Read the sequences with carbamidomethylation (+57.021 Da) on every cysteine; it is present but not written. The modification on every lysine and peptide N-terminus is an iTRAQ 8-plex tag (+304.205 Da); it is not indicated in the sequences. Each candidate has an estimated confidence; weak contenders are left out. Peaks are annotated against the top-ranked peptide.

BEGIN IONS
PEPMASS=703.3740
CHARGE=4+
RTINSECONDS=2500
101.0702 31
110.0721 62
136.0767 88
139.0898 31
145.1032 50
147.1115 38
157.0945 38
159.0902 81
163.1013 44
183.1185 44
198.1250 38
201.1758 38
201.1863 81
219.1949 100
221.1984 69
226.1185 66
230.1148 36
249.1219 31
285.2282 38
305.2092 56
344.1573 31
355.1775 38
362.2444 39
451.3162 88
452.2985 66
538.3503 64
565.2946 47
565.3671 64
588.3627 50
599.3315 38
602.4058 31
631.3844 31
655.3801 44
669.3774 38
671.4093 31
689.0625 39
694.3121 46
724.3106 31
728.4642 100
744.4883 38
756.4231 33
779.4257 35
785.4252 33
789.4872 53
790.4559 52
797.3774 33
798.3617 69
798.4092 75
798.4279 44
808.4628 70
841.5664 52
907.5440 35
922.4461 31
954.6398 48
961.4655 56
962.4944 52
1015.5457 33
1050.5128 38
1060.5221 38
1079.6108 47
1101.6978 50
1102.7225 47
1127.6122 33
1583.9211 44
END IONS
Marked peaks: immonium Q at 101.0702, immonium H at 110.0721, immonium Y at 136.0767, y1 at 451.3162, a3 at 655.3801, y4-H2O at 790.4559, b4 at 798.4092, y4 at 808.4628, y5 at 907.5440, b5 at 961.4655, b6 at 1060.5221, y7 at 1079.6108
Leading candidate: SQYDYVLPQVSFTAVGYHK
Probability: 0.90
Modifications: only the fixed ones; Molecular formula: C117[13C]14H196N30[15N]2O36; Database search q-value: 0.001; Precursor neutral mass: 2809.467 Da

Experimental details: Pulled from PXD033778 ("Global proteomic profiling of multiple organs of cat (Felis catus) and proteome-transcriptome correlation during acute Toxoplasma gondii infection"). Material from Felis catus was analysed. Experimental condition: time: 7 days post-infection. The proteins underwent trypsin digestion. Data acquired on TripleTOF 5600.